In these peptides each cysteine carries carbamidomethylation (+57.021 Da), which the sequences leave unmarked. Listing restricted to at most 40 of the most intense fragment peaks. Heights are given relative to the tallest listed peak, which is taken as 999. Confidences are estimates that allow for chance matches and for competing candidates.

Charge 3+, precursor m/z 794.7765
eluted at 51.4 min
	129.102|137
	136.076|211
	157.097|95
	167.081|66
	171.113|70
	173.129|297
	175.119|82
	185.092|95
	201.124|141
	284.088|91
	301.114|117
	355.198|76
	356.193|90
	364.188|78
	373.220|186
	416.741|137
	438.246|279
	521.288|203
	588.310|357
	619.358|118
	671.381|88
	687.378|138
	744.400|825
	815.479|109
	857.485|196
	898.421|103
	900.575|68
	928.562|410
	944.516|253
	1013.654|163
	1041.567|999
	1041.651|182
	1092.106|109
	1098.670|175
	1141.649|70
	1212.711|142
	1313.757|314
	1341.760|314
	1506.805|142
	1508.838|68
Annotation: y(1) (175.119); y(3) (373.220); y(5) (588.310); y(6) (687.378); y(7) (744.400); y(8) (857.485); y(9) (944.516); y(10) (1041.567); y(10)²⁺ (521.288); b(2) (201.124); b(3) (364.188); b(5) (619.358); b(7) (815.479); b(8) (928.562); b(9) (1041.651); b(10) (1098.670); b(11) (1212.711); b(12) (1341.760); b(12)²⁺ (671.381); y(3)-NH3 (356.193); a(2) (173.129); a(9) (1013.654); a(12) (1313.757); int(GV-CO) (129.102); int(GV) (157.097); int(PS-H2O) (167.081); int(IG) (171.113); int(PS) (185.092); int(GNE) (301.114); int(PSLG) (355.198); immonium Y (136.076)
Suggested sequence: SLYVRPVLIGNEPSLGVSQPTR (firm, 99%)
Calculated mass: 2381.3067 Da
Matched intensity: 86%

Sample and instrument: The biological material was derived from Homo sapiens. Recorded for this sample: clinical group: histologically normal; time: adult; material: monocytes; extract: basic reversed-phase peptide fractionation; method: basic reversed-phase fractionation, LTQ Orbitrap Elite; fraction: 02. Fragmented using HCD.